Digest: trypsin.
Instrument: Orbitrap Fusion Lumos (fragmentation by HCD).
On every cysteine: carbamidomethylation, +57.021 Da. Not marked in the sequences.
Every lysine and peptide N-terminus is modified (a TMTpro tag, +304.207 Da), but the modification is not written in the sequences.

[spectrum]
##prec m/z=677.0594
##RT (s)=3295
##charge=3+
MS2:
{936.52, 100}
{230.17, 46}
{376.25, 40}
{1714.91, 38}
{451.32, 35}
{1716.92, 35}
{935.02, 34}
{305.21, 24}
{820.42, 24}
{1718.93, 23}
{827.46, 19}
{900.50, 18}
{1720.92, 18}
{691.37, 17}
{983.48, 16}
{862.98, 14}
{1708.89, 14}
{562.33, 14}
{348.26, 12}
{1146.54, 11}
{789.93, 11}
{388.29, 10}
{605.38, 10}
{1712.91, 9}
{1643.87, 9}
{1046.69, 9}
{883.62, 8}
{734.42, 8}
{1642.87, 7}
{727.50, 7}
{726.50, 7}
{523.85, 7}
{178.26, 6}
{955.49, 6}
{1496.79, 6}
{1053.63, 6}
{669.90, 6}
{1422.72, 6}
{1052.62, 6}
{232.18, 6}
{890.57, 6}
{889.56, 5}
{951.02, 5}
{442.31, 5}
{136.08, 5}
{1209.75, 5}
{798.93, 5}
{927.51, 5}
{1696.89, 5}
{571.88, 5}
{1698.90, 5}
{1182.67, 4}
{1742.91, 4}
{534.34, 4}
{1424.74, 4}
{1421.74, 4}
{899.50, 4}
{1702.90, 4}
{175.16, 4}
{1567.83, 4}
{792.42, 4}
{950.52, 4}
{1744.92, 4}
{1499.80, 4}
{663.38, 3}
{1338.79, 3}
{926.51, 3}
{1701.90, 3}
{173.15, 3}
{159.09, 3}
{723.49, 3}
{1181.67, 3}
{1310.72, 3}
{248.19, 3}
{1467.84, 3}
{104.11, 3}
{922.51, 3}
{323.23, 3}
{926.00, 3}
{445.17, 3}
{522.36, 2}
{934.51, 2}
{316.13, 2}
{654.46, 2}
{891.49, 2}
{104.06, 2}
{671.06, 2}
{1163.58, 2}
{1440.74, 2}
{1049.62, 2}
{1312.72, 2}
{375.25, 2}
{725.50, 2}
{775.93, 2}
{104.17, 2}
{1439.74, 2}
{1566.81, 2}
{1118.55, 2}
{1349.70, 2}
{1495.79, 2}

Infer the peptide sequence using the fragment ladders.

The precursor at m/z 677.0594, charge 3+, has a neutral mass of 2028.156 Da.

y series from the C-terminal end, starting value H2O + H+ (19.018):
y1 451.32: +432.30 = K(+304.21)
y2 883.62: +432.30 = K(+304.21)
y3 1046.69: +163.07 = Y
y4 1209.75: +163.06 = Y
y5 1338.79: +129.04 = E
y6 1467.84: +129.05 = E
Intact peptide (MH+) less the final y ion: 561.32 = a mass that would fit A + W, or E + Q, after taking off the terminal +304.21

From the N-terminus, the b series, with one proton (1.007) as its origin:
b1 376.25: +375.24 = A with the terminal +304.21
b2 562.33: +186.08 = W
b3 691.37: +129.04 = E
b4 820.42: +129.05 = E
b5 983.48: +163.06 = Y
b6 1146.54: +163.06 = Y
Remaining mass between the last b ion and MH+ - H2O: 864.61 = maybe K(+304.21) + K(+304.21)

The assignment is AWEEYYKK, and calculation gives its mass as 2028.150 Da.

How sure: confident, 99%
Labelled peaks:
ion	m/z
y1 +K	451.32
y2 +K	883.62
y2(2+)	442.31
y3 +Y	1046.69
y3(2+)	523.85
y4 +Y	1209.75
y4(2+)	605.38
y5 +E	1338.79
y5(2+)	669.90
y6 +E	1467.84
y6(2+)	734.42
y7(2+) +W	827.46
b1 +A	376.25
b2 +W	562.33
b3 +E	691.37
b4 +E	820.42
b5 +Y	983.48
b6 +Y	1146.54
b7(2+) +K	789.93
a1	348.26
a2	534.34
a3	663.38
a4	792.42
a5	955.49
a6	1118.55
parent-18(3+)	671.06
int(WEE)	445.17
Imm-Y	136.08
Imm-W	159.09
cleaved tag	305.21